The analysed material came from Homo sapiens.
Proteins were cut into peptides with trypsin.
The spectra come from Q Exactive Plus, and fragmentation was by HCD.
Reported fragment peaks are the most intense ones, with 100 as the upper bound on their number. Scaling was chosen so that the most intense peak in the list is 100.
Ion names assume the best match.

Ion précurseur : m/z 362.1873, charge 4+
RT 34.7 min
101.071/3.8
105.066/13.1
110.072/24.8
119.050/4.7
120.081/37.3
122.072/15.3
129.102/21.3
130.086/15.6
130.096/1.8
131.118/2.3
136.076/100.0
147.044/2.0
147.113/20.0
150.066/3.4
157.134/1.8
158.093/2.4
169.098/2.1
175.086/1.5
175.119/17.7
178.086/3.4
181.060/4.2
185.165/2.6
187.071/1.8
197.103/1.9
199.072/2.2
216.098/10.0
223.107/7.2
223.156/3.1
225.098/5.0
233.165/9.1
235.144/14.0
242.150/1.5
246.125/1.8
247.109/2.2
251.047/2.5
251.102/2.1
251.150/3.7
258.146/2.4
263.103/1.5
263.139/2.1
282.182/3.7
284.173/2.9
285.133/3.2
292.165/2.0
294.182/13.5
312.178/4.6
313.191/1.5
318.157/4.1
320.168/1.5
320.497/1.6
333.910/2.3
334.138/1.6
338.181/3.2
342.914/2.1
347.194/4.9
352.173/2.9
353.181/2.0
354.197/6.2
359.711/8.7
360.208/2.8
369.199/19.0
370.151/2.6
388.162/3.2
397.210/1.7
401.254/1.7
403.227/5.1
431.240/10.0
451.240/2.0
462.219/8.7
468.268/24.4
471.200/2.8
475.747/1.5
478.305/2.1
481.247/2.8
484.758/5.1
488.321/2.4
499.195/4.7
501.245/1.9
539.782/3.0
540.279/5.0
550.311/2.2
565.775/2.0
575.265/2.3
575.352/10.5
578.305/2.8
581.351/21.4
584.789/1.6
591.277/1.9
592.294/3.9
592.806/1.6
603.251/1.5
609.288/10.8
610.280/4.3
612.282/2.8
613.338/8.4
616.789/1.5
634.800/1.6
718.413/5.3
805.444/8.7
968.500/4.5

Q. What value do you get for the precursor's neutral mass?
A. It comes to 1444.720 Da, via (m/z − 1.00728) × 4.

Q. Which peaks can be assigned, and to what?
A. [(101.071, "immonium Q"), (110.072, "immonium H"), (136.076, "immonium Y"), (158.093, "y1-NH3"), (175.119, "y1"), (197.103, "int SH-CO"), (216.098, "int SQ"), (223.107, "int YS-CO"), (223.156, "int HL-CO"), (225.098, "int SH"), (235.144, "a2"), (251.102, "int YS"), (251.150, "int HL"), (263.139, "b2"), (312.178, "y2"), (338.181, "int SHL"), (352.173, "y3-NH3"), (359.711, "y6++"), (369.199, "y3"), (370.151, "int YSH-H2O"), (388.162, "int YSH"), (403.227, "y7++"), (451.240, "y4-NH3"), (468.268, "y4"), (475.747, "y8-H2O++"), (484.758, "y8++"), (501.245, "int YSHL"), (539.782, "y9-H2O++"), (540.279, "y9-NH3++"), (581.351, "y5"), (718.413, "y6"), (805.444, "y7"), (968.500, "y8")]

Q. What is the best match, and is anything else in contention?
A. VYSQYSHLVGHR
Confidence: 99%

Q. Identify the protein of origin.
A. Zinc finger protein 616 (ZNF616, Q08AN1), residues 585 to 596.

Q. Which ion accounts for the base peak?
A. m/z 136.076 corresponds to immonium Y, i.e. the immonium ion of tyrosine.